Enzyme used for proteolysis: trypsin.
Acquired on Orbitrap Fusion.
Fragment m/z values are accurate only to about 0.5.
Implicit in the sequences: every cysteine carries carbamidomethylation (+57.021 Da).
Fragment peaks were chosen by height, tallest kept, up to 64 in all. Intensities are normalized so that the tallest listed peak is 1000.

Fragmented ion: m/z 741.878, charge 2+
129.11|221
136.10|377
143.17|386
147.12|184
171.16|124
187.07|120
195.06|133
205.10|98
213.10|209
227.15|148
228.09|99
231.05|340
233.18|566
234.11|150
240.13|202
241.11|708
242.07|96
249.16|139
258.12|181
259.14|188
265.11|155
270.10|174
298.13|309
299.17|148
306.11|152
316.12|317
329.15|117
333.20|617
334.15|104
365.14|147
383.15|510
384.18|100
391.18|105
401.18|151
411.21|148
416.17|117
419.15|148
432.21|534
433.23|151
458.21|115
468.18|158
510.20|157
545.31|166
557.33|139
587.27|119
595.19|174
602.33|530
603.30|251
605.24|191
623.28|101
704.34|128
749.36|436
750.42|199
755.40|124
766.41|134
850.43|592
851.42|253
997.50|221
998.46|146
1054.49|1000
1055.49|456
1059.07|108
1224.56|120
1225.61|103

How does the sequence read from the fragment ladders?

The neutral mass calculated from the precursor m/z 741.878 and charge 2+ is 1481.741 Da.

The y ladder begins at 19.018 (water plus a proton) and is read from the C-terminus:
y1 147.12: +128.10 = K/Q
y ion 333.20: +186.08 = tentatively W, or A + D, or E + G, or S + V, order unknown
y ion 432.21: +99.01 = V
y ion 545.31: +113.10 = L/I
y ion 602.33: +57.02 = G
y ion 749.36: +147.03 = F
y ion 850.43: +101.07 = T
y ion 997.50: +147.07 = F
y ion 1054.49: +56.99 = G
y ion 1224.56: +170.07 = tentatively A + V, or G + L/I, order unknown
Going from the last y ion to the whole peptide (MH+): 258.19 = a gap consistent with E + E

So far the sequence reads [258.19 Da][170.07 Da]GFTFGLV[186.08 Da](K/Q), with masses in place of the unread parts. Each L may be isoleucine.

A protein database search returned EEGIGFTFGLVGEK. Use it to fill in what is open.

EE weighs 258.085, for the gap of 258.19.
GI weighs 170.106, for the gap of 170.07.
GE weighs 186.064, for the gap of 186.08.
The peptide's calculated mass is 1481.740 Da.

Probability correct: 0.99
Peak labels: 129.11 [y1-18]; 147.12 [y1]; 231.05 [a2]; 241.11 [b2-18]; 258.12 [y2-18]; 259.14 [b2 or y2-17]; 298.13 [b3-18]; 316.12 [b3]; 333.20 [y3]; 401.18 [a4]; 411.21 [b4-18]; 432.21 [y4]; 433.23 [y4 iso1]; 458.21 [a5]; 468.18 [b5-18]; 545.31 [y5]; 602.33 [y6]; 603.30 [y6 iso1]; 605.24 [a6]; 749.36 [y7]; 750.42 [y7 iso1]; 850.43 [y8]; 851.42 [y8 iso1]; 997.50 [y9]; 998.46 [y9 iso1]; 1054.49 [y10]; 1055.49 [y10 iso1]; 1224.56 [y12]; 1225.61 [y12 iso1]